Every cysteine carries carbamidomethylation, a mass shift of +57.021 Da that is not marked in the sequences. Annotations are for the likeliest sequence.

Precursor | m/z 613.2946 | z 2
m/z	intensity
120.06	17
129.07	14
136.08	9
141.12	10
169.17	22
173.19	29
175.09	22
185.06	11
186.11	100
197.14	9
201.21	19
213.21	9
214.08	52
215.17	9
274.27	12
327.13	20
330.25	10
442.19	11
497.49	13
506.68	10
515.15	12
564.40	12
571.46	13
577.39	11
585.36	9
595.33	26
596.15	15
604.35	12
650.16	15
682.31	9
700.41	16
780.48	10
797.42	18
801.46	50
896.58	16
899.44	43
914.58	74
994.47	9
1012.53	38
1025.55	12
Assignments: [(175.09, "y1"), (274.27, "y2"), (899.44, "y7"), (1012.53, "y8"), (506.68, "y8²⁺"), (214.08, "b2"), (327.13, "b3"), (442.19, "y4-H3PO4"), (571.46, "y5-H3PO4"), (700.41, "y6-H3PO4"), (801.46, "y7-H3PO4"), (914.58, "y8-H3PO4"), (994.47, "y8-H2O"), (197.14, "b2-NH3"), (186.11, "a2"), (564.40, "p-H3PO4²⁺"), (604.35, "p-H2O²⁺")]
Peptide candidates:
1. NVLTEES[Phospho]VVR (99%)
Modified residues: phosphorylation on S7
Share of listed intensity explained: 61%
Taxon: Homo sapiens
Measured neutral mass: 1224.575 Da
Residues whose order the peaks leave open: N1-V2, T4-V8

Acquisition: Derived from Homo sapiens. Sample details: material: formalin-fixed paraffin-embedded brain tissue; clinical group: glioblastoma multiforme. Mass spectrometer: Orbitrap Fusion Lumos. Fragment m/z values are accurate only to about 0.5.